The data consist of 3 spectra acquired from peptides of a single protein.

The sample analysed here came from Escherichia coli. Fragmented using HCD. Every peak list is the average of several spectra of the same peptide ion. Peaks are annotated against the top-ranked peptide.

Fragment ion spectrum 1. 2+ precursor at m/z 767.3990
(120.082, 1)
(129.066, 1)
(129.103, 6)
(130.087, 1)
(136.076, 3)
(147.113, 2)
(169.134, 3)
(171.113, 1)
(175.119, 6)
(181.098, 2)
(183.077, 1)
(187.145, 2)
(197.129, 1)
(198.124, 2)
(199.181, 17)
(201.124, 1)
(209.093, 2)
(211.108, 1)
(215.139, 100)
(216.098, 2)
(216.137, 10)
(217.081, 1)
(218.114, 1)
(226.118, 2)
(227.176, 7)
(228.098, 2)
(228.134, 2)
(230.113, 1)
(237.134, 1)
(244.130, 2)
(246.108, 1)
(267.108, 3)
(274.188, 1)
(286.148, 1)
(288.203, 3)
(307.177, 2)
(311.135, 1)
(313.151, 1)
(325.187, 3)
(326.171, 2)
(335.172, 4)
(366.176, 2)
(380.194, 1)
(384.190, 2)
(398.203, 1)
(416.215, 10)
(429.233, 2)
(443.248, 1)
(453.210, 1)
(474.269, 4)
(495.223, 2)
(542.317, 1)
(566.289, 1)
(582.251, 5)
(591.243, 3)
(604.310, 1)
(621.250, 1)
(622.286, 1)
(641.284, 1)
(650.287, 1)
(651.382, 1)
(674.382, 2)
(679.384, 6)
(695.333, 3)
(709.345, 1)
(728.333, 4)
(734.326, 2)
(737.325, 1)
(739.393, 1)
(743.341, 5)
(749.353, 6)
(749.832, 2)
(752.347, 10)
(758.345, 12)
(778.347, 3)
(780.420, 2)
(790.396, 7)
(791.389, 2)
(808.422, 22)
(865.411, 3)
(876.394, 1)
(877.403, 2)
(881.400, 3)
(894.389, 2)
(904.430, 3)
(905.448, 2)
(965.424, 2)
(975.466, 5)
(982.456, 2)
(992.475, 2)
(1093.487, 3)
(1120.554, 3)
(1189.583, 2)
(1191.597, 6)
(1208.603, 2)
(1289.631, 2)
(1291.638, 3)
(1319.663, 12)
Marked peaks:
- 215.139: y2 +PV
- 227.176: b2 +II
- 443.248: b4 +TD
- 542.317: b5 +V
- 679.384: b6 +H
- 808.422: b7 +E
- 905.448: b8 +P
- 992.475: b9 +S
- 1120.554: b10 +Q
- 1191.597: b11 +A
- 1319.663: b12 +Q
- 197.129: y2-H2O
- 325.187: y3-H2O
- 326.171: y3-NH3
- 709.345: y7-NH3
- 975.466: y9-NH3
- 1289.631: y12-H2O
- 790.396: b7-H2O
- 199.181: a2
- 651.382: a6
- 780.420: a7
- 198.124: internal QP-CO
- 216.098: internal SQ
- 217.081: internal TD
- 226.118: internal QP
- 237.134: internal VH
- 267.108: internal HE
- 313.151: internal PSQ
- 366.176: internal VHE
- 384.190: internal PSQA
- 429.233: internal ITDV
- 453.210: internal TDVH
- 791.389: b7-H2O iso1
Possible peptides: {"IITDVHEPSQAQPV": "99%"}

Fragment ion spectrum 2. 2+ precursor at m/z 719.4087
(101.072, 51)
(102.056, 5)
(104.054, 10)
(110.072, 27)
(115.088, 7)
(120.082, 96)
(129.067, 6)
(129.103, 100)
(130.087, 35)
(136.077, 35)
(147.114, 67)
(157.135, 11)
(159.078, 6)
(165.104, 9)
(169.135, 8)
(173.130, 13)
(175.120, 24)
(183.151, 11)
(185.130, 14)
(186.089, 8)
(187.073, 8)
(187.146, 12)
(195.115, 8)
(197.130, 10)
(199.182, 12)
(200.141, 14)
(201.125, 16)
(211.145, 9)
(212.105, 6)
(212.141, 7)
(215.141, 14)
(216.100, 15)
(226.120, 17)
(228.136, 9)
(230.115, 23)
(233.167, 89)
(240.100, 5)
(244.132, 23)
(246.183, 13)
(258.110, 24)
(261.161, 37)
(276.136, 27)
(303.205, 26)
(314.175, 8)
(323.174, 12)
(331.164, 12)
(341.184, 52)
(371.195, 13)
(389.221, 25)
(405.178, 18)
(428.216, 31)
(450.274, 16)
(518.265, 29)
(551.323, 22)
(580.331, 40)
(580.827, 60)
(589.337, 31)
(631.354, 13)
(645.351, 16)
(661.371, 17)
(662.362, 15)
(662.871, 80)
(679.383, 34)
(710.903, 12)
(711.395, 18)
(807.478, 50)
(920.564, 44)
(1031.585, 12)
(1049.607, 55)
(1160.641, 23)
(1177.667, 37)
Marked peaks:
- 147.114: y1 +K
- 246.183: y2 +V
- 303.205: y3 +G
- 450.274: y4 +F
- 551.323: y5 +T
- 679.383: y6 +Q
- 807.478: y7 +K
- 920.564: y8 +L
- 1049.607: y9 +E
- 1177.667: y10 +Q
- 589.337: y10++
- 662.871: y11++ +F
- 261.161: b2 +IF
- 389.221: b3 +Q
- 518.265: b4 +E
- 631.354: b5 +L
- 129.103: y1-H2O
- 130.087: y1-NH3
- 661.371: y6-H2O
- 662.362: y6-NH3
- 1160.641: y10-NH3
- 580.331: y10-H2O++
- 580.827: y10-NH3++
- 233.167: a2
- 710.903: p-NH3++
- 212.105: internal QT-H2O
- 230.115: internal QT
- 240.100: internal QE-H2O
- 258.110: internal QE
- 276.136: internal FQ
- 371.195: internal QEL
- 405.178: internal FQE
- 101.072: immonium Q
- 102.056: immonium E
- 120.082: immonium F
- 711.395: p-NH3++ iso1
Possible peptides: {"IFQELKQTFGVK": "99%"}

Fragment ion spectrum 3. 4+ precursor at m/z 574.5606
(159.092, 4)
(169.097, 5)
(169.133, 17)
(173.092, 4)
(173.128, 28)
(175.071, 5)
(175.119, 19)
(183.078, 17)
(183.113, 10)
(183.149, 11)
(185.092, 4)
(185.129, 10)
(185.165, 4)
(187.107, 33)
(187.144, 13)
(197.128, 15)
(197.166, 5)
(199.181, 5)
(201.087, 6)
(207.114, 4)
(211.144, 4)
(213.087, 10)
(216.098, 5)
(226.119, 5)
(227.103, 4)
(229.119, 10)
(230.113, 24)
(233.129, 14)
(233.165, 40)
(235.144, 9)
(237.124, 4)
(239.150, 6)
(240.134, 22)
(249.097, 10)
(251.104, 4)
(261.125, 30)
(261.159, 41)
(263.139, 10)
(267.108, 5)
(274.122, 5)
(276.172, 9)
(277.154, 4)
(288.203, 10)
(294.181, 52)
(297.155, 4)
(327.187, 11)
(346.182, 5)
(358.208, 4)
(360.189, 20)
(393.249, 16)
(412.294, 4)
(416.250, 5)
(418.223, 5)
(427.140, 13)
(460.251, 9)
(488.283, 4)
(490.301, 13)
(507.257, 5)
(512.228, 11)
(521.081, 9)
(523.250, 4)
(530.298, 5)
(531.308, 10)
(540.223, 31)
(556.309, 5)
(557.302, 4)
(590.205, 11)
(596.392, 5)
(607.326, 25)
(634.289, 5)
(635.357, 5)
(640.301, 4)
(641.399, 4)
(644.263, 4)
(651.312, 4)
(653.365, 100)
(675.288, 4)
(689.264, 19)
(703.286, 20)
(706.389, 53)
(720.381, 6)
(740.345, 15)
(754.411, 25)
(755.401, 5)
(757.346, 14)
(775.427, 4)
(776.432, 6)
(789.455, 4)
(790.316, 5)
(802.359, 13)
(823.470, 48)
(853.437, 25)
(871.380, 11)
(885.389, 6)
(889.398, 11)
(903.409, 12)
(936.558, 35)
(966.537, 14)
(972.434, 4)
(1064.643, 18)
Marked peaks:
- 294.181: y2 +FK
- 393.249: y3 +V
- 197.128: y3++
- 556.309: y4 +Y
- 653.365: y5 +P
- 327.187: y5++
- 823.470: y7 +GI
- 936.558: y8 +L
- 1064.643: y9 +K
- 274.122: b2 +IC[Carbamidomethyl]
- 540.223: b4 +EH
- 703.286: b5 +Y
- 802.359: b6 +V
- 903.409: b7 +T
- 276.172: y2-H2O
- 277.154: y2-NH3
- 885.389: b7-H2O
- 512.228: a4
- 675.288: a5
- 358.208: internal TQK
- 360.189: internal PYV
- 412.294: internal KLGI
- 427.140: internal C[Carbamidomethyl]EH
- 507.257: internal PYVF
- 590.205: internal C[Carbamidomethyl]EHY
Possible peptides: {"IC[Carbamidomethyl]EHYVTVTQKLGIPYVFK": "99%"}

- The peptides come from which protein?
  2-dehydro-3-deoxyphosphooctonate aldolase (kdsA, P0A715).

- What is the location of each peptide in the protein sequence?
  ICEHYVTVTQKLGIPYVFK (37-55), IFQELKQTFGVK (80-91), IITDVHEPSQAQPV (92-105).

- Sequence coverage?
  Coverage by residue: 45 of 284 (16%).